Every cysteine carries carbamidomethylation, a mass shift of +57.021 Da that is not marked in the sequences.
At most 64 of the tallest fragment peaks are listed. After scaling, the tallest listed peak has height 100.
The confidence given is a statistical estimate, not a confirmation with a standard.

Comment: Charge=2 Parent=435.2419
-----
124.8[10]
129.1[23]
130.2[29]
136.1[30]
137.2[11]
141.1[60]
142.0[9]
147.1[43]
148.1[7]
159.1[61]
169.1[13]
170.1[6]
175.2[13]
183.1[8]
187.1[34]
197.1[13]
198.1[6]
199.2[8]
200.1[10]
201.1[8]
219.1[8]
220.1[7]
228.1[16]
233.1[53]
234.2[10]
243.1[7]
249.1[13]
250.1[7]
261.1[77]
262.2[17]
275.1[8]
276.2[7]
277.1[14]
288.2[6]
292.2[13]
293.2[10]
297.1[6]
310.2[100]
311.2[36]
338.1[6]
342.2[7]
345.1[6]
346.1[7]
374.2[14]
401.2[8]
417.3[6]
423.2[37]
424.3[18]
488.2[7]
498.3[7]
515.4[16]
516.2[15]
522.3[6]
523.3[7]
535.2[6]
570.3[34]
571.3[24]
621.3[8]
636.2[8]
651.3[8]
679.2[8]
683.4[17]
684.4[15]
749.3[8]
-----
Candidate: GELFIYK
Assignment confidence: confident, 99%
Chemical formula: C43H64N8O11
Theoretical neutral mass: 868.4695 Da
Error: -0.2 ppm
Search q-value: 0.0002
Species: Trichodesmium erythraeum
Measured neutral mass: 868.469 Da
Peak annotations:
-----
124.8[10] [?]
129.1[23] [y1-H2O]
130.2[29] [?]
136.1[30] [Y immonium]
137.2[11] [?]
141.1[60] [?]
142.0[9] [?]
147.1[43] [y1]
148.1[7] [?]
159.1[61] [a2]
169.1[13] [b2-H2O]
170.1[6] [?]
175.2[13] [?]
183.1[8] [?]
187.1[34] [b2]
197.1[13] [?]
198.1[6] [?]
199.2[8] [?]
200.1[10] [?]
201.1[8] [?]
219.1[8] [?]
220.1[7] [?]
228.1[16] [?]
233.1[53] [?]
234.2[10] [?]
243.1[7] [?]
249.1[13] [?]
250.1[7] [?]
261.1[77] [?]
262.2[17] [?]
275.1[8] [?]
276.2[7] [?]
277.1[14] [?]
288.2[6] [?]
292.2[13] [y2-H2O]
293.2[10] [?]
297.1[6] [?]
310.2[100] [y2]
311.2[36] [?]
338.1[6] [?]
342.2[7] [y5 2+]
345.1[6] [?]
346.1[7] [?]
374.2[14] [?]
401.2[8] [?]
417.3[6] [?]
423.2[37] [y3]
424.3[18] [?]
488.2[7] [?]
498.3[7] [?]
515.4[16] [?]
516.2[15] [?]
522.3[6] [?]
523.3[7] [?]
535.2[6] [?]
570.3[34] [y4]
571.3[24] [?]
621.3[8] [?]
636.2[8] [?]
651.3[8] [?]
679.2[8] [?]
683.4[17] [y5]
684.4[15] [?]
749.3[8] [?]
-----

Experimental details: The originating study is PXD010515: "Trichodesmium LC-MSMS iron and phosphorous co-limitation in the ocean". Sampled organism(s): Trichodesmium erythraeum IMS101. The peptides come from proteins digested with trypsin. Data acquired on Orbitrap Fusion. Fragment tolerance: 0.5 m/z.